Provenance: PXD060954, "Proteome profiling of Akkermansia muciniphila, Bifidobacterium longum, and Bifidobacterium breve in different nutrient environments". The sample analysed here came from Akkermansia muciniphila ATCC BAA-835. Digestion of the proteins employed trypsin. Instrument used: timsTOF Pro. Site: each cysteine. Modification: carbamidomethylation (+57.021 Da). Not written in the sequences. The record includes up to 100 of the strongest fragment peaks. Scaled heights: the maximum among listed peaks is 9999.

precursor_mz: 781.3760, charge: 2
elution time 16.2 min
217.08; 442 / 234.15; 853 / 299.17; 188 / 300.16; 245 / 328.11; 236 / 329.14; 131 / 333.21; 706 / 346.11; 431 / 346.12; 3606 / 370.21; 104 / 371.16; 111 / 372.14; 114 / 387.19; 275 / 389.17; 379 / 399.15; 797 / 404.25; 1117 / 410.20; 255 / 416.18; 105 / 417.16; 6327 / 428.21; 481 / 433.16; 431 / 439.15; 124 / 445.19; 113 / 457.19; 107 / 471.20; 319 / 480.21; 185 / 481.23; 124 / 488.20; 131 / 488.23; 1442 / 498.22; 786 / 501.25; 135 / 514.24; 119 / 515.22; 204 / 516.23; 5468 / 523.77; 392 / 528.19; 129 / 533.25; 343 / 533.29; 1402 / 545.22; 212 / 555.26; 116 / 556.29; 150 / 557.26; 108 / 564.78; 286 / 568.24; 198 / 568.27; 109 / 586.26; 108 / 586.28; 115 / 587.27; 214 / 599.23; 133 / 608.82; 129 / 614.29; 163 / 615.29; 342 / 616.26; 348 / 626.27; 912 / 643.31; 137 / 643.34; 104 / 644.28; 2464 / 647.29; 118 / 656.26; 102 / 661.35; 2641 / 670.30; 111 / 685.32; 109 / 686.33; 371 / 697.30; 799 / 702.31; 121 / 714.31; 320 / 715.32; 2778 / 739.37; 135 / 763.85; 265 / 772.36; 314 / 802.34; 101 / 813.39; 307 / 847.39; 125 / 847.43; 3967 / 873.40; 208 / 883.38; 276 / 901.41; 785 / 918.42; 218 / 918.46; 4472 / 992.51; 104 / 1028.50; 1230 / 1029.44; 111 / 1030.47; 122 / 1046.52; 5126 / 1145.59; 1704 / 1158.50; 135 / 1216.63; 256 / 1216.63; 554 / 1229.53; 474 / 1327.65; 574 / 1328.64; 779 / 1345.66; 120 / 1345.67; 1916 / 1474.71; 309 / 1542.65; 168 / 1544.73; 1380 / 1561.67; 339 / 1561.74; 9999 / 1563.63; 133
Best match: SEEAVQAWQEAVSK
Confidence in the match: 0.99
Alternative assignments: none
Modifications: none | Chemical formula: C67H104N18O25 | Calculated monoisotopic mass: 1560.7420 Da | Precursor mass error: -2.9 ppm | Share of listed intensity explained: 84% | Bonds covered: 12 of 13 | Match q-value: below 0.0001 | Protein: Uncharacterized protein (Amuc_1704, B2UMG6) | Protein positions: 261-274 | Order not fixed by the main ion series: S13-K14
Ion assignments: y2 = 234.15, y3 = 333.21, y4 = 404.25, y5 = 533.29, y6 = 661.35, y7 = 847.43, y8 = 918.46, y9 = 1046.52, y9^2 = 523.77, y10 = 1145.59, y11 = 1216.63, y11^2 = 608.82, y12 = 1345.67, y13 = 1474.71, b2 = 217.08, b3 = 346.12, b4 = 417.16, b5 = 516.23, b6 = 644.28, b7 = 715.32, b8 = 901.41, b10 = 1158.50, b11 = 1229.53, y6-18 = 643.34, y10-17^2 = 564.78, y12-18 = 1327.65, y12-17 = 1328.64, b3-18 = 328.11, b4-18 = 399.15, b5-18 = 498.22, b6-18 = 626.27, b7-18 = 697.30, a4 = 389.17, a5 = 488.23, precursor-18^2 = 772.36, precursor = 1561.74, internal AVQ = 299.17, internal EAV = 300.16, internal QEA = 329.14, internal AVQA = 370.21, internal EAVS = 387.19, internal EAVQ = 428.21, internal QAWQ = 514.24, internal AWQE = 515.22